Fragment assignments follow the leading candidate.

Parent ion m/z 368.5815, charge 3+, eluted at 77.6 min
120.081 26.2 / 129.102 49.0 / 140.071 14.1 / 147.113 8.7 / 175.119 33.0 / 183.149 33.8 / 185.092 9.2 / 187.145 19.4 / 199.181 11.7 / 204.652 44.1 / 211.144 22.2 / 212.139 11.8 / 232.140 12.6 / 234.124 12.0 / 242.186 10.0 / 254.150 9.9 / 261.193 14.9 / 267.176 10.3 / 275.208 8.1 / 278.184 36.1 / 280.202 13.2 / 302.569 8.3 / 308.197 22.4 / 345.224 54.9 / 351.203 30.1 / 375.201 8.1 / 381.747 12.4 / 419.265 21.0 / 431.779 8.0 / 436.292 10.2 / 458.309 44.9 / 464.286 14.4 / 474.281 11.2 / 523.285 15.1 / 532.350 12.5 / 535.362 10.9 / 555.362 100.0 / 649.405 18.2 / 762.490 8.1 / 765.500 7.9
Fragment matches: 175.119 [y1+ +R], 232.140 [y2+ +G], 345.224 [y3+ +L], 458.309 [y4+ +L], 555.362 [y5+ +P], 278.184 [y5++], 765.500 [y7+ +PI], 431.779 [y8++ +P], 242.186 [b2+ +LK], 436.292 [b4+ +PP], 419.265 [b4-NH3+], 532.350 [b5-NH3+], 183.149 [int PI-CO], 211.144 [int PI], 308.197 [int PPI]
What it could be:
1. LKPPIPLLGR (prob. 0.98)
PTMs: none; Calculated monoisotopic mass: 1102.7226 Da; Precursor mass error: +0.0 ppm; Cleavages seen: 8 of 9; Protein: Cytochrome P450 monooxygenase (GEV33_006447, A0A8J6HKH3); Observed mass: 1102.723 Da; Order not shown by the fragments: L1-K2

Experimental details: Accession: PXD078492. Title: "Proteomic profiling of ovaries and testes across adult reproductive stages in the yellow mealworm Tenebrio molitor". Biological source: Tenebrio molitor. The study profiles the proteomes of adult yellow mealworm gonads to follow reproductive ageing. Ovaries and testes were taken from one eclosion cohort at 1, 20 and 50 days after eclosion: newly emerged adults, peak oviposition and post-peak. Recorded for this sample: material: ovary; time: 1 days post-eclosion. For digestion, trypsin was used. The spectra come from Q Exactive HF, and fragmentation was by HCD.